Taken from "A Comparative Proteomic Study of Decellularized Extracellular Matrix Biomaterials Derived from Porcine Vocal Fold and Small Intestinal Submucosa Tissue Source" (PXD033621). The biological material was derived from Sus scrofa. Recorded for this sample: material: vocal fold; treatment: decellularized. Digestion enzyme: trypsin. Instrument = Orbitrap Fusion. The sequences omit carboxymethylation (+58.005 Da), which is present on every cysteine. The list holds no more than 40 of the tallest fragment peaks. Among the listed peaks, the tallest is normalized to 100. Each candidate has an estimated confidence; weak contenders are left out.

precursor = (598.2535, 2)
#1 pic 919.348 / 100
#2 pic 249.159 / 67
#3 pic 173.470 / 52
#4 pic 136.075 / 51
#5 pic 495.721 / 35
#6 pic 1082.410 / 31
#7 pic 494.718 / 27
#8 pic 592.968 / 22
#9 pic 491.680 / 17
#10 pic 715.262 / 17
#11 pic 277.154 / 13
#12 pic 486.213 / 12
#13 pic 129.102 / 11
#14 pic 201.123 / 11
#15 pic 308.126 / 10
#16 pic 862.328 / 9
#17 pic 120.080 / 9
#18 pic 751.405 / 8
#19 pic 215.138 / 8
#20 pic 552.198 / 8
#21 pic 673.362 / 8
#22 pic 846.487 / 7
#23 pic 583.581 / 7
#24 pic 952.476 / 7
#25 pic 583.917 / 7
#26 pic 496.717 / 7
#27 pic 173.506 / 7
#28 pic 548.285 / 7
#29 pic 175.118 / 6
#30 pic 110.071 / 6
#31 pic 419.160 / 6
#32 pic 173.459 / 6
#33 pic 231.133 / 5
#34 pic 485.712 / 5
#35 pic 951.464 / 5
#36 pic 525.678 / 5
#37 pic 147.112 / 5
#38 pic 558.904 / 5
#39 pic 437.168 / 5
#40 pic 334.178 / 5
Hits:
- IYGFYDECK	0.99
PTMs: only the fixed ones
Calculated mass: 1194.4903 Da
Matched intensity: 54%
Bonds covered: 8 of 8
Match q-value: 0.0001
Neutral mass: 1194.492 Da
Order not shown by the fragments: none
Peaks accounted for: 919.35 -> y7; 249.16 -> a2; 136.08 -> immonium Y; 1082.41 -> y8; 715.26 -> y5; 277.15 -> b2; 129.10 -> y1-H2O; 308.13 -> y2; 862.33 -> y6; 120.08 -> immonium F; 552.20 -> y4; 419.16 -> y3-H2O; 147.11 -> y1; 437.17 -> y3; 334.18 -> b3